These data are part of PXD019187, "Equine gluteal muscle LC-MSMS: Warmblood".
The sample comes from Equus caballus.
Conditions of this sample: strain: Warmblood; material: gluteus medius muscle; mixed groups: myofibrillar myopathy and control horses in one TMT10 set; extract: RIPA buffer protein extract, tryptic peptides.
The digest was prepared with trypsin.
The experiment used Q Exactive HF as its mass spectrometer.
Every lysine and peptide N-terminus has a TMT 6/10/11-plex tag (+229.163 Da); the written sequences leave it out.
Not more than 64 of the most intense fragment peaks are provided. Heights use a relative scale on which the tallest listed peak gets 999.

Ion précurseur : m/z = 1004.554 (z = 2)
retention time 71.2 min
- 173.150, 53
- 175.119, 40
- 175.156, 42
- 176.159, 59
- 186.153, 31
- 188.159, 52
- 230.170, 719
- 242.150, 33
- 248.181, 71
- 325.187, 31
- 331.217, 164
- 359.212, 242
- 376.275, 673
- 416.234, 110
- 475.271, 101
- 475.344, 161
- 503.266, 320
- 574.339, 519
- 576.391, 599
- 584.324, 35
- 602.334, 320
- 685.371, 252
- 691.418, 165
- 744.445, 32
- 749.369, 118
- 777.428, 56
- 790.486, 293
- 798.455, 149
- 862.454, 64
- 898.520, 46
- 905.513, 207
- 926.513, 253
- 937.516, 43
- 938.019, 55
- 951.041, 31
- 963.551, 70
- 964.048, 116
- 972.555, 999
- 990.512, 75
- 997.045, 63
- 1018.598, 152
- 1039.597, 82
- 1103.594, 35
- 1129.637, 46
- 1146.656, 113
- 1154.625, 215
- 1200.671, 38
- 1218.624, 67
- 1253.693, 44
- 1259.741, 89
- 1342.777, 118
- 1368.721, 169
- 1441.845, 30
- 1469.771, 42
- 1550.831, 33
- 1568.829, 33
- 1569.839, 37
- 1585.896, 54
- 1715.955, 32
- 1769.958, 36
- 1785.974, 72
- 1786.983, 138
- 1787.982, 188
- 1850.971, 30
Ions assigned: intact tag = 230.170, LQ internal = 242.150, a1 = 331.217, b1 = 359.212, y1 = 376.275, b2 = 416.234, a3 = 475.271, y2 = 475.344, b3 = 503.266, a4 = 574.339, y3 = 576.391, b4-H2O = 584.324, b4 = 602.334, b5-CH4SO = 685.371, y4 = 691.418, b5 = 749.369, y5 = 790.486, b6-CH4SO = 798.455, b6 = 862.454, y6 = 905.513, b7-CH4SO = 926.513, parent-CH4SO^2+ = 972.555, b7 = 990.512, y7 = 1018.598, b8-CH4SO = 1039.597, b8 = 1103.594, y8-NH3 = 1129.637, y8 = 1146.656, b9-CH4SO = 1154.625, b9 = 1218.624, b10-CH4SO = 1253.693, y9 = 1259.741, y10-CH4SO = 1342.777, b11-CH4SO = 1368.721, y11-CH4SO = 1441.845, b12-CH4SO = 1469.771, b13-CH4SO = 1568.829, b13-CH4SO isotope = 1569.839, y13-CH4SO = 1585.896
Proposed peptides:
1) EGSVM(ox)LQIDVDTVK (99%)
Elemental formula: C81[13C]8H152N18[15N]2O29S
Calculated mass: 2007.0964 Da
Taxon: Equus caballus
Neutral mass: 2007.093 Da
Residues the ladder does not order: none